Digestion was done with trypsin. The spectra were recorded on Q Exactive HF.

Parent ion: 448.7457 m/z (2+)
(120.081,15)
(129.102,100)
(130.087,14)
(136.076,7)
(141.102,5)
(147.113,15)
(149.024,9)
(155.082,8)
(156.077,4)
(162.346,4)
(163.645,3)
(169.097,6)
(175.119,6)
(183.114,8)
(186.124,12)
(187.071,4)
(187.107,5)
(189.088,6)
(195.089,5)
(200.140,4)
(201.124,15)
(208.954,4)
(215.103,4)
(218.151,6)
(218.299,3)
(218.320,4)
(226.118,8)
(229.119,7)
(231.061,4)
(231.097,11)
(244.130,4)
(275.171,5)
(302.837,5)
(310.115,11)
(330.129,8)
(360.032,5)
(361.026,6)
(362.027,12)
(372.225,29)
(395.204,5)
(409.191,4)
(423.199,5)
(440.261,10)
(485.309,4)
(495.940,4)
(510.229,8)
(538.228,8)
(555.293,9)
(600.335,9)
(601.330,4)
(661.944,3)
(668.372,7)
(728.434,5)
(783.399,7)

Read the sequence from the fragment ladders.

Precursor (2+) at m/z 448.7457: neutral mass 895.477 Da.

y series (read from the C-terminus; start 19.018, water plus a proton):
y1 147.113: +128.095 = K
y 440.261: +293.148 = a gap that fits H + R (order open)
y 555.293: +115.032 = D
y 668.372: +113.079 = L/I
y 783.399: +115.027 = D
Between the last y ion and the whole peptide (MH+): 113.09 = L/I

Partial sequence: LDLD[293.148 Da]K. Leu and Ile weigh the same, so both are written L.

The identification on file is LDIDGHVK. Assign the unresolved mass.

The gap of 293.148 is GHV, calculated 293.149.
The peptide's calculated mass is 895.476 Da.

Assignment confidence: very strong, 99%
Identified fragments: 129.102 -> y1-H2O, 130.087 -> y1-NH3, 147.113 -> y1, 201.124 -> a2, 229.119 -> b2, 440.261 -> y4, 555.293 -> y5, 668.372 -> y6, 783.399 -> y7